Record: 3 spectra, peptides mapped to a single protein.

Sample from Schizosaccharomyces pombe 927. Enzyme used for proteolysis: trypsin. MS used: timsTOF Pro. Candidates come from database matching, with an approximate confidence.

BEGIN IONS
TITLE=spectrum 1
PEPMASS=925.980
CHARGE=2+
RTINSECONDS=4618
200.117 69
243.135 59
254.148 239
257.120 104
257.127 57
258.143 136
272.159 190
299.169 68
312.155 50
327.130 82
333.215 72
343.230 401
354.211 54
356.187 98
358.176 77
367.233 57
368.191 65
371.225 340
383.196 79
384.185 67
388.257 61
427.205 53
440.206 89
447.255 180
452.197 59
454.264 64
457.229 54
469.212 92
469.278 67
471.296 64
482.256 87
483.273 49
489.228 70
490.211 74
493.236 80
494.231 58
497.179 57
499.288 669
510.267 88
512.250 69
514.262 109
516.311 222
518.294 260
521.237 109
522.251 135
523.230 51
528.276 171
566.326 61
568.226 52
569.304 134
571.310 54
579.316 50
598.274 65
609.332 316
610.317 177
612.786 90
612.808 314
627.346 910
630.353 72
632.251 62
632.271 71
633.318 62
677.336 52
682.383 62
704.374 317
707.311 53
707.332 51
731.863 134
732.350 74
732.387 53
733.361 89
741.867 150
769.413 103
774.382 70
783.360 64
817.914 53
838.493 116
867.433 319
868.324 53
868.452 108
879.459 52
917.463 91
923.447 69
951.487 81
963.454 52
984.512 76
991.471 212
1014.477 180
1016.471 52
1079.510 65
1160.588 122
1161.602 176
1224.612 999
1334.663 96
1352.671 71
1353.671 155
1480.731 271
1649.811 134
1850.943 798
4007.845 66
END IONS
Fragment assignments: b3-H2O (254.148), b3 (272.159), AVQ internal (299.169), y3 (333.215), b4 (371.225), y4 (447.255), a5 (471.296), b5-NH3 (482.256), b5 (499.288), y5 (518.294), M[+15.9949]YWA internal (568.226), b6-H2O (609.332), b6-NH3 (610.317), y10^2+ (612.808), b6 (627.346), y6 (704.374), y12-H2O^2+ (731.863), y12-NH3^2+ (732.350), y7 (867.433), precursor-NH3^2+ (917.463), b9 (984.512), y8 (1014.477), y10 (1224.612), y11-H2O (1334.663), y11 (1352.671), y12 (1480.731), precursor (1850.943)
Likeliest peptide: LSAVQQPIM[+15.9949]YWANVSK
Match confidence: confident

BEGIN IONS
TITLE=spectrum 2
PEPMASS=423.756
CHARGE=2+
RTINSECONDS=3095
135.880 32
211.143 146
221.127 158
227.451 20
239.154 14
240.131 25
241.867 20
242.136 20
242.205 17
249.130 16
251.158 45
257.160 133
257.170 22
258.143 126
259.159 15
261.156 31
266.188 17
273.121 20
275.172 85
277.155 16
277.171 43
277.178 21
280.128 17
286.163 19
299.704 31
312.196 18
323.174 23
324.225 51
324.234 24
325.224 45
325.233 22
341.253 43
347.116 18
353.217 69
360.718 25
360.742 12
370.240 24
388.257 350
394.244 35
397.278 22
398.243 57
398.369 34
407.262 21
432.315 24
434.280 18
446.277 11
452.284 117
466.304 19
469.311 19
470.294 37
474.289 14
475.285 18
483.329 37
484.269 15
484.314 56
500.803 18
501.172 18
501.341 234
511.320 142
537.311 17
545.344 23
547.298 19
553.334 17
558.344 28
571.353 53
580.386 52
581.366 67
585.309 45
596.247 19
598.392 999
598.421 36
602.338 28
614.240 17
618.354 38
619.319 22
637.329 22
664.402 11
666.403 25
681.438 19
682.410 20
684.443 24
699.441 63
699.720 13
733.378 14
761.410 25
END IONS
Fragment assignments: PL internal (211.143), a2 (221.127), y2-H2O (257.160), y2-NH3 (258.143), y2 (275.172), y5^2+ (299.704), y3 (388.257), y4-H2O (483.329), y4-NH3 (484.314), y4 (501.341), y5-NH3 (581.366), y5 (598.392), y6-NH3 (682.410), y6 (699.441)
Likeliest peptide: FTPLIQK
Match confidence: confident

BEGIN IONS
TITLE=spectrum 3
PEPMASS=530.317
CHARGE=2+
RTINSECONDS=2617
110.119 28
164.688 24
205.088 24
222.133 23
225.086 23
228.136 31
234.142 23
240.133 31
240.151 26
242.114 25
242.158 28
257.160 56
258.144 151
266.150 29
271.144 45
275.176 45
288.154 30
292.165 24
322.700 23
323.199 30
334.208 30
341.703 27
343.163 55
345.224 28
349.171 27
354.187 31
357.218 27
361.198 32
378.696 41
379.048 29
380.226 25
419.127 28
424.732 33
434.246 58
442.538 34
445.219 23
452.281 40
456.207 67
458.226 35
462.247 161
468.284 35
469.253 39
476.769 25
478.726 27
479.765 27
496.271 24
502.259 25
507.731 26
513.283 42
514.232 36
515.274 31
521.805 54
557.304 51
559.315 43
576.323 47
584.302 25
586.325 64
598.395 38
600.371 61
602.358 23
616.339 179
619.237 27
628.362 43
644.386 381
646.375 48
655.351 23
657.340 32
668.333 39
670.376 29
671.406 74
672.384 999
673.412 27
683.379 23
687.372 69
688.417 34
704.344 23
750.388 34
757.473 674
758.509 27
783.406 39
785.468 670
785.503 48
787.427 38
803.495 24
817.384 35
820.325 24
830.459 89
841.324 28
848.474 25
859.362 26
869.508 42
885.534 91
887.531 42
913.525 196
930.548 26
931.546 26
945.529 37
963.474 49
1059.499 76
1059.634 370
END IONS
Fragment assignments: y2-H2O (257.160), y2-NH3 (258.144), b5-H2O^2+ (271.144), y2 (275.176), b3 (361.198), b4-NH3 (445.219), b4 (462.247), precursor-NH3^2+ (521.805), y5 (598.395), a6 (644.386), b6-NH3 (655.351), b6 (672.384), a7 (757.473), b7 (785.468), a8 (885.534), b8 (913.525), precursor (1059.634)
Likeliest peptide: GRFTPLIQK
Match confidence: confident

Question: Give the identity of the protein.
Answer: ATP synthase subunit g, mitochondrial (atp20, Q09774).

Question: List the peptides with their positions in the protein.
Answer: GRFTPLIQK (32-40), FTPLIQK (34-40), LSAVQQPIMYWANVSK (41-56).

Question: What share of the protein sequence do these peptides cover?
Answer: 25 of the 118 residues, or 21%.